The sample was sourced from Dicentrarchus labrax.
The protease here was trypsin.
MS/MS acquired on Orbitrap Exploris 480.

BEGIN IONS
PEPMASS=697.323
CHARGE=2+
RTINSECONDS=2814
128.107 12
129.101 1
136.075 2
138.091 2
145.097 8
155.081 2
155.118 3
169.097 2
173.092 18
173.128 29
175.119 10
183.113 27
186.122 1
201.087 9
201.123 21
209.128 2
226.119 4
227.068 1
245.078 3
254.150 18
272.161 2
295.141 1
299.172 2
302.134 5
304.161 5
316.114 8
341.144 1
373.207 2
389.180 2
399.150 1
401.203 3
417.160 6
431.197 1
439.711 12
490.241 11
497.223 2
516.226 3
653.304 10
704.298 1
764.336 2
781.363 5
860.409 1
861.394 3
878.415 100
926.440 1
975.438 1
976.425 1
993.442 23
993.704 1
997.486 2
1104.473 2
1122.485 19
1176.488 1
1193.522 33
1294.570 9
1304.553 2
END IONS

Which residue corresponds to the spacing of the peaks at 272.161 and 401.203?
A difference of 129.042 is observed; it matches glutamate (E), residue mass 129.043.

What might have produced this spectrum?
1. VTAEDPQYWER (0.99)

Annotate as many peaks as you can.
136.075,Imm-Y
145.097,int(TA-CO)
155.081,int(TA-H2O)
173.092,int(TA)
173.128,a2
175.119,y1
183.113,b2-H2O
201.087,int(AE)
201.123,b2
226.119,int(PQ)
227.068,int(ED-H2O)
245.078,int(ED)
254.150,b3-H2O
272.161,b3
302.134,int(TAE)
304.161,y2
316.114,int(AED)
341.144,int(DPQ)
373.207,a4
389.180,int(PQY)
401.203,b4
417.160,int(TAED)
431.197,y6-NH3++
439.711,y6++
490.241,y3
497.223,y7++
516.226,b5
653.304,y4
764.336,y5-NH3
781.363,y5
860.409,y6-H2O
861.394,y6-NH3
878.415,y6
975.438,y7-H2O
993.442,y7
1104.473,y8-H2O
1122.485,y8
1176.488,y9-NH3
1193.522,y9
1294.570,y10

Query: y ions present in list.
y1, y2, y3, y4, y5, y6, y7, y8, y9 and y10.

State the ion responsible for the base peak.
The m/z 878.415 peak is y6, meaning the last 6 residues (PQYWER), charge 1+.